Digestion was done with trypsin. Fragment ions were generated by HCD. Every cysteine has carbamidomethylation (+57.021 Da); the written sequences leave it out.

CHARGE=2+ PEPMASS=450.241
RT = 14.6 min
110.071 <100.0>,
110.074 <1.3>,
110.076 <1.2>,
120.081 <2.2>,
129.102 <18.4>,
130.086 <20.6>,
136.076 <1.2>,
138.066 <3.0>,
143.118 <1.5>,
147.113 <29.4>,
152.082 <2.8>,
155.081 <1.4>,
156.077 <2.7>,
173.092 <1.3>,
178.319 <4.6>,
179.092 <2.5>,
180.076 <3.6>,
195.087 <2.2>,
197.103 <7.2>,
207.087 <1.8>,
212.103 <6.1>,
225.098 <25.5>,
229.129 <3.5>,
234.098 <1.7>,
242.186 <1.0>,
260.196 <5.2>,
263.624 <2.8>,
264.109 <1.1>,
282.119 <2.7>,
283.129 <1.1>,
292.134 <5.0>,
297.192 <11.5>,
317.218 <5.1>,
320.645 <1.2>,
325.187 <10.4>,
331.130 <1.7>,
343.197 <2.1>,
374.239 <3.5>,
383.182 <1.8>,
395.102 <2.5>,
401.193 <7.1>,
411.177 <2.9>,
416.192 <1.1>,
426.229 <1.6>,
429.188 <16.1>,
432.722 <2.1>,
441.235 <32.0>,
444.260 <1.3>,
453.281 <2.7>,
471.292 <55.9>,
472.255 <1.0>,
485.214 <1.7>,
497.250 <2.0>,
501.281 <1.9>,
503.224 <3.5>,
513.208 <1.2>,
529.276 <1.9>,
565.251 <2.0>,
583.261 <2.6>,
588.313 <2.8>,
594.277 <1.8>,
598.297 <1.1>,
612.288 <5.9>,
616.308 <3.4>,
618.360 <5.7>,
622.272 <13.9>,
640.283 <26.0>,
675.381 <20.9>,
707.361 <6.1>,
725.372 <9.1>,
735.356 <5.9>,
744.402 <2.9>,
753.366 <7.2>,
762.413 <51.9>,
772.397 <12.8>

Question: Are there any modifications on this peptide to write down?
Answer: No, none to report.

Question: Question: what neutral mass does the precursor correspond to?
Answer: Neutral mass: 898.467 Da; formula: (m/z − 1.00728) × 2.

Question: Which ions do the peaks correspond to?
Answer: imm H = 110.071 | imm F = 120.081 | y1-H2O = 129.102 | y1-NH3 = 130.086 | y1 = 147.113 | int. PG = 155.081 | a2 = 197.103 | b2-H2O = 207.087 | int. PGG = 212.103 | b2 = 225.098 | y2-H2O = 242.186 | y2 = 260.196 | b5 2+ = 263.624 | b3-H2O = 264.109 | b3 = 282.119 | b6-H2O 2+ = 283.129 | b6 2+ = 292.134 | y3 = 317.218 | b7 2+ = 320.645 | int. PGGI = 325.187 | y4 = 374.239 | a4 = 401.193 | b4-H2O = 411.177 | b4 = 429.188 | precursor-H2O 2+ = 441.235 | y5 = 471.292 | b6-H2O = 565.251 | b6 = 583.261 | a7 = 612.288 | y6 = 618.360 | b7-H2O = 622.272 | b7 = 640.283 | y7 = 675.381 | a8 = 725.372 | b8-H2O = 735.356 | y8-H2O = 744.402 | b8 = 753.366 | y8 = 762.413

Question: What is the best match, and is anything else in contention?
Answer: HSGFPGGIK [99%]

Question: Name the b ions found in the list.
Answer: b2, b3, b4, b5, b6, b7 and b8.